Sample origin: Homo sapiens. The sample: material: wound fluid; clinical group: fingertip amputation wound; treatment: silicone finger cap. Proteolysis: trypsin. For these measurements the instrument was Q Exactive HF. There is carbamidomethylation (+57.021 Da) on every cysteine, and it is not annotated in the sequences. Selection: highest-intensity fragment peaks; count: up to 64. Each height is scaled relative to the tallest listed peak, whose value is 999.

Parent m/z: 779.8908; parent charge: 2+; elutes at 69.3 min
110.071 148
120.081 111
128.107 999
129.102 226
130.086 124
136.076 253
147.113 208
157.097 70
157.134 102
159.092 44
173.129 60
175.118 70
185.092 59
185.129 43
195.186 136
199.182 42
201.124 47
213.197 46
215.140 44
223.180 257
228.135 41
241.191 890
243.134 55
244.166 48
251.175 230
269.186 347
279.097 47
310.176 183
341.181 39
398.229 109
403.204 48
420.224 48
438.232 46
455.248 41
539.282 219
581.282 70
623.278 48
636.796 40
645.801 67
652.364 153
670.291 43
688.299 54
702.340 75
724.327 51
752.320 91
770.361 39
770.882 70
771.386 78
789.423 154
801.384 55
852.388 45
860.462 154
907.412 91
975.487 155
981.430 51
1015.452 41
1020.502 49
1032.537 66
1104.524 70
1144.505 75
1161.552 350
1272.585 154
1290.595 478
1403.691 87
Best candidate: [Acetyl]-LLEGEDAHLTQYK - 0.80
Fragment matches: 147.113 (y1); 310.176 (y2); 438.232 (y3); 539.282 (y4); 652.364 (y5); 789.423 (y6); 860.462 (y7); 975.487 (y8); 1104.524 (y9); 1161.552 (y10); 581.282 (y10²⁺); 1290.595 (y11); 645.801 (y11²⁺); 1403.691 (y12); 702.340 (y12²⁺); 269.186 (b2); 398.229 (b3); 455.248 (b4); 770.361 (b7); 907.412 (b8); 1020.502 (b9); 129.102 (y1-H2O); 130.086 (y1-NH3); 420.224 (y3-H2O); 1272.585 (y11-H2O); 636.796 (y11-H2O²⁺); 251.175 (b2-H2O); 128.107 (a1); 241.191 (a2); 770.882 (parent-H2O²⁺); 771.386 (parent-NH3²⁺); 215.140 (internal-LT); 243.134 (internal-LE); 110.071 (Imm-H); 136.076 (Imm-Y)